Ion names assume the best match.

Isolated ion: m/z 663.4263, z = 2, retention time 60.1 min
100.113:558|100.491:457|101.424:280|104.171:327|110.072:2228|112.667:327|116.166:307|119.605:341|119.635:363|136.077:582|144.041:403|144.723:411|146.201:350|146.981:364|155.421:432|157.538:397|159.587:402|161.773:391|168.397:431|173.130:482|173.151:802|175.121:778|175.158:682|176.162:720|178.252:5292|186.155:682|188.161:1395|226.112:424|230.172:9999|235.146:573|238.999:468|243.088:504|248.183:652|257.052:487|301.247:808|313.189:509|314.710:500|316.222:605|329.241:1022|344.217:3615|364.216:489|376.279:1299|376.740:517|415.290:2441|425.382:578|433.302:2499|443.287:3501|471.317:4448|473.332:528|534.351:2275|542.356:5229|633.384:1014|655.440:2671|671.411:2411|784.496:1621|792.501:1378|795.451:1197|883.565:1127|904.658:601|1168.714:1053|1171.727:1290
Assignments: 376.279 y1 +K(tmt), 433.302 y2 +G, 534.351 y3 +T, 671.411 y4 +H, 784.496 y5 +I, 883.565 y6 +V, 344.217 b1 +(tmt)-N, 443.287 b2 +V, 542.356 b3 +V, 655.440 b4 +I, 792.501 b5 +H, 316.222 a1, 415.290 a2, 110.072 imm H, 230.172 intact tag
Likeliest peptide: (tmt)-NVVIHTGK(tmt) - very high, 99%
Modifications: a TMT 6/10/11-plex tag on the N-terminus and a TMT 6/10/11-plex tag on K8
Calculated mass: 1324.8233 Da
Intensity explained: 55%
Bond coverage: 7 of 7
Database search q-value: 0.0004
From protein: Ferredoxin (Dhaf_3403, B8FPI9)
Organism: Desulfitobacterium hafniense
Observed mass: 1324.838 Da
Stretches of unproven order: none

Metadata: The sample under study is from Desulfitobacterium hafniense DCB-2. Recorded for this sample: strain: DCB-2; material: cells; extract: OFF-Gel peptide fraction; fraction: 12. Cleaved with trypsin. Acquisition: HCD on Orbitrap Fusion Lumos.